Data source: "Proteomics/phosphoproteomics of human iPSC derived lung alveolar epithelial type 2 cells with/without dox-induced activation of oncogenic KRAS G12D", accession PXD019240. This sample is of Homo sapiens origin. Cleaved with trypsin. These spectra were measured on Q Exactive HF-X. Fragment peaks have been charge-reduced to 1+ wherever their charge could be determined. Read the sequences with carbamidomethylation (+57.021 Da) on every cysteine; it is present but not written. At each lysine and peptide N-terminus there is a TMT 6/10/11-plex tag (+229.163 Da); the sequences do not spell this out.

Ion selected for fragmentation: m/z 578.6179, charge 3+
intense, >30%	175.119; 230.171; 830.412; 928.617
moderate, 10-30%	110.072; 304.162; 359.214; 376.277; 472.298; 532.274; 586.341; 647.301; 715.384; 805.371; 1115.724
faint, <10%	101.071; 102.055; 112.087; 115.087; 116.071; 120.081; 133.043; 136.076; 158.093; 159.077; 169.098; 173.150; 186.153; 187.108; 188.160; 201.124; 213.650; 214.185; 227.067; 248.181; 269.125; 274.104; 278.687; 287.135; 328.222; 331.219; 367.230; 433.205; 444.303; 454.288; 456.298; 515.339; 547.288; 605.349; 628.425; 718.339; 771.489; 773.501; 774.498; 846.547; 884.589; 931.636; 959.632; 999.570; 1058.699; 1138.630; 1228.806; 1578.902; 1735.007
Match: ELNEDVSADVEER 0.99
PTMs: only the fixed ones
Calculated mass: 1732.8318 Da
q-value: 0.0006
Source protein: Gem-associated protein 5 (GEMIN5, Q8TEQ6)
Species: Homo sapiens
Precursor neutral mass: 1732.832 Da
Order not shown by the fragments: none
Matched peaks: 102.055 [Imm-E]; 112.087 [Imm-R-NH3]; 158.093 [y1-NH3]; 175.119 [y1]; 230.171 [cleaved tag]; 274.104 [internal-SAD]; 287.135 [y2-NH3]; 304.162 [y2]; 331.219 [a1]; 359.214 [b1]; 433.205 [y3]; 444.303 [a2]; 454.288 [b2-H2O]; 472.298 [b2]; 532.274 [y4]; 586.341 [b3]; 647.301 [y5]; 715.384 [b4]; 718.339 [y6]; 805.371 [y7]; 830.412 [b5]